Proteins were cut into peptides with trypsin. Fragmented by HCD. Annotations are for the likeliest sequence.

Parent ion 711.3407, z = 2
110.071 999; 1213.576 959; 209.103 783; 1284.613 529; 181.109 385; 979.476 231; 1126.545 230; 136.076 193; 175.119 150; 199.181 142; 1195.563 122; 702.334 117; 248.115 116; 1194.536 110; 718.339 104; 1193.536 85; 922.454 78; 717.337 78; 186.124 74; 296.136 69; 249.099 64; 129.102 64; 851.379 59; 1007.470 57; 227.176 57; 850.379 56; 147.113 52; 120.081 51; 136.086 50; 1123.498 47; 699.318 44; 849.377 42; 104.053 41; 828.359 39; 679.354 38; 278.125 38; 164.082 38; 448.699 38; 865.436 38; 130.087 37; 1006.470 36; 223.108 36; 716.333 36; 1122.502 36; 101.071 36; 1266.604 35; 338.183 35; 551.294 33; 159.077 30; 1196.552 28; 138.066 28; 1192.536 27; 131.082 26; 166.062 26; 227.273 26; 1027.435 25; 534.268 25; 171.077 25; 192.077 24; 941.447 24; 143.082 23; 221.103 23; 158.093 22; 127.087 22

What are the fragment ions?
101.071 Imm-Q, 110.071 Imm-H, 120.081 Imm-F, 131.082 int(AS-CO), 136.076 Imm-Y, 158.093 y1-NH3+, 159.077 int(AS), 175.119 y1+, 181.109 a2+, 209.103 b2+, 278.125 b3-H2O+, 296.136 b3+, 338.183 y2+, 534.268 y4-NH3+, 551.294 y4+, 679.354 y5+, 702.334 prec-H2O++, 865.436 y6+, 922.454 y7+, 979.476 y8+, 1126.545 y9+, 1195.563 y10-H2O+, 1196.552 y10-NH3+, 1213.576 y10+, 1266.604 y11-H2O+, 1284.613 y11+

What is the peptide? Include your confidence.
HASFGGWQNVYR
Probability: 0.99
Competing matches: none

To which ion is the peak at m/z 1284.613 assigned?
Peak m/z 1284.613 -> y11+: the last 11 residues (ASFGGWQNVYR), charge 1+.

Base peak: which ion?
m/z 110.071 is assigned as Imm-H, that is, the immonium ion of histidine.